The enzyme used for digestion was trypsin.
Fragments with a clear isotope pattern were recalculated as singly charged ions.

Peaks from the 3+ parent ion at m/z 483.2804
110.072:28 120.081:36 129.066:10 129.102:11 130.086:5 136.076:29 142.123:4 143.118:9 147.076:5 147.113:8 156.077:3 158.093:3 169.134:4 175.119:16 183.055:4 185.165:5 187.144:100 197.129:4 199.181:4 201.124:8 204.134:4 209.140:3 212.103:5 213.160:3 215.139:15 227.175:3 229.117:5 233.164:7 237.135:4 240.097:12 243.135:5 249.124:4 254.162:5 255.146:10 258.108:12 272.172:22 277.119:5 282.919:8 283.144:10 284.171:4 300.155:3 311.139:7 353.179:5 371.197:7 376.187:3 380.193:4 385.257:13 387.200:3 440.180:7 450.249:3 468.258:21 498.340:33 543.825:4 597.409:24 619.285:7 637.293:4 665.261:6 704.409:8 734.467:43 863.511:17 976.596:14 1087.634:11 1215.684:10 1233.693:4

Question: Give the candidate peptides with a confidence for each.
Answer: TLEQLEHVLLPR 99%

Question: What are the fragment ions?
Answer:
175.119 → y1 +R
272.172 → y2 +P
385.257 → y3 +L
498.340 → y4 +L
597.409 → y5 +V
734.467 → y6 +H
863.511 → y7 +E
976.596 → y8 +L
1233.693 → y10 +EQ
215.139 → b2 +TL
158.093 → y1-NH3
254.162 → y2-H2O
255.146 → y2-NH3
1087.634 → y9-NH3
543.825 → y9-H2O^2
1215.684 → y10-H2O
197.129 → b2-H2O
187.144 → a2
185.165 → internal-VL-CO
199.181 → internal-LL-CO
209.140 → internal-HV-CO
213.160 → internal-VL
227.175 → internal-LL
237.135 → internal-HV
240.097 → internal-EQ-H2O
243.135 → internal-LE
258.108 → internal-EQ
380.193 → internal-LEH
110.072 → immonium H

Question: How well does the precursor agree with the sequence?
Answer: The calculated value is m/z 483.2804, and the resulting error is -0.1 ppm.

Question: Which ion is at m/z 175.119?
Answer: m/z 175.119 is due to y1, that is, the last residue (R), charge 1+.

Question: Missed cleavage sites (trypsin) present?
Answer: No.

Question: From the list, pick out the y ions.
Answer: y1, y2, y3, y4, y5, y6, y7, y8 and y10.